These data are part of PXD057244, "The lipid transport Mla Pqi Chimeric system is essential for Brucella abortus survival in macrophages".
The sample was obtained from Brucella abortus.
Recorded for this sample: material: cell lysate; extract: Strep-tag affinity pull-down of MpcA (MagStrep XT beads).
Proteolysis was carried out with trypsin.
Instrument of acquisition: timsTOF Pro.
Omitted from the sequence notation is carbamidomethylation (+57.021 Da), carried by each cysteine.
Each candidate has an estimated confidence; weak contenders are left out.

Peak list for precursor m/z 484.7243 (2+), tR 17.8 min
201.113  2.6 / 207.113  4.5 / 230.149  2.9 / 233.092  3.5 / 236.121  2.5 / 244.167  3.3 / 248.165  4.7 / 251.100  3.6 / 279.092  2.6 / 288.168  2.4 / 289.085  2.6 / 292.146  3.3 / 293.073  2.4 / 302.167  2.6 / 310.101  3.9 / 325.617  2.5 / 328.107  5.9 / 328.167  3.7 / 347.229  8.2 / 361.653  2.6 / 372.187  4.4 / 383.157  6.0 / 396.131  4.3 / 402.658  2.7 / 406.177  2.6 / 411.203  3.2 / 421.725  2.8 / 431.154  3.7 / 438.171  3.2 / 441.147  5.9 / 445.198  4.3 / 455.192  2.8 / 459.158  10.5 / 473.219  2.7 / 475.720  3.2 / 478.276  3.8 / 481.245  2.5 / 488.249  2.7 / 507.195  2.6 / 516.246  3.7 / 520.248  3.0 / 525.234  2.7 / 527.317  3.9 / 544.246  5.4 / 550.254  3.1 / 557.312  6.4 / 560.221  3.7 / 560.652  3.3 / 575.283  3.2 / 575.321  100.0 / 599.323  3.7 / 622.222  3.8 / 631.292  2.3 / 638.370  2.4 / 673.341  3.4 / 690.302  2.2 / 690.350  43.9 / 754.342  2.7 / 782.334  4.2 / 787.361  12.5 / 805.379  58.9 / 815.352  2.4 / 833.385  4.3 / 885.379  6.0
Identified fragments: y2 +TK 248.165, y3 +V 347.229, y4 +M 478.276, y5 +P 575.321, y5^2 288.168, y6 +D 690.350, y7 +D 805.379, b2 +YD 279.092, b5 +DPM 622.222, y2-H2O 230.149, y5-H2O 557.312, y7-H2O 787.361, a2 251.100, precursor-H2O^2 475.720, internal DDPM 459.158
Call: YDDPMVTK - confident
Calculated mass: 967.4321 Da
Error: +2.0 ppm
Share of listed intensity explained: 61%
Bonds covered: 6 of 7
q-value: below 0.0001
From protein: Chaperone protein DnaK (dnaK, Q57AD7)
Residues: 77-84
Protein's organism: Brucella abortus
Residues whose order the peaks leave open: T7-K8